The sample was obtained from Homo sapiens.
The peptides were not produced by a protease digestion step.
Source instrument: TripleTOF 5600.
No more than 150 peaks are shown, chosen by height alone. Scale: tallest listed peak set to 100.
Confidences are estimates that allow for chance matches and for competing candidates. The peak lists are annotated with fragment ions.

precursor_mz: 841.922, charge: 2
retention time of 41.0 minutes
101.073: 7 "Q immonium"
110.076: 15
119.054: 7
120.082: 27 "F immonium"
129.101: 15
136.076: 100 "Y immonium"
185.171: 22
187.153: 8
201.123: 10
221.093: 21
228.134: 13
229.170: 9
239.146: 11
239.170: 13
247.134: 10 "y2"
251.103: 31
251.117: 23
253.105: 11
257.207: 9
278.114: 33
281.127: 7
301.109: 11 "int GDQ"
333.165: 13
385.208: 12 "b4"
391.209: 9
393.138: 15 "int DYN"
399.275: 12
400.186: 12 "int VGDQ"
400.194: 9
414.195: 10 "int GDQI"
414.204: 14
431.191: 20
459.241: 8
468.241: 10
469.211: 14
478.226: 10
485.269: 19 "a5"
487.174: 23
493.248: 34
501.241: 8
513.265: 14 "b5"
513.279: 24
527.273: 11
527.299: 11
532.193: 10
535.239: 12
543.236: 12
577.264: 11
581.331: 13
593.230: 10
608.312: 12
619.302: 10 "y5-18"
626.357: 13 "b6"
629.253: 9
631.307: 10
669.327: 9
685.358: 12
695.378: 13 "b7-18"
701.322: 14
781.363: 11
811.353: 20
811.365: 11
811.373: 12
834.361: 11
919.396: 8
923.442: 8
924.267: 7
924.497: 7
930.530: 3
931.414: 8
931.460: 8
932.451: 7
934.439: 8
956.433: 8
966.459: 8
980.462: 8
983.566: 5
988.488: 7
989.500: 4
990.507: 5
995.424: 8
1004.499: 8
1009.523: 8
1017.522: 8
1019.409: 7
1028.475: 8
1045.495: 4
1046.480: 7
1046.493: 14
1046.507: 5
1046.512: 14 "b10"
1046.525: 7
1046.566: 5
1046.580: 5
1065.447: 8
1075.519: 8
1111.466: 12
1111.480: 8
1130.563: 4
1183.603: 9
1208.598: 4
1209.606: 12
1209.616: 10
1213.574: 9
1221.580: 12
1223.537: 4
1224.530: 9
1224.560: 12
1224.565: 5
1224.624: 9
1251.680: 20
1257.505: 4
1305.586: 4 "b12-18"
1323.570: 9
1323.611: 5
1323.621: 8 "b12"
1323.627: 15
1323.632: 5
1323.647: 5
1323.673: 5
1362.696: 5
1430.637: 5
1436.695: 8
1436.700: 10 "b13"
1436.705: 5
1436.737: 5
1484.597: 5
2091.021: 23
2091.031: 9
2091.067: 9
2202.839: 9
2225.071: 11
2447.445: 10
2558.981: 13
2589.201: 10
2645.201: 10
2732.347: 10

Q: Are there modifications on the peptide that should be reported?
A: Nope.

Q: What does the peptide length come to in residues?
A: Peptide length = 15 residues.

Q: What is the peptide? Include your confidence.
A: IVGDQISFADYNLLD
Reliability: 99%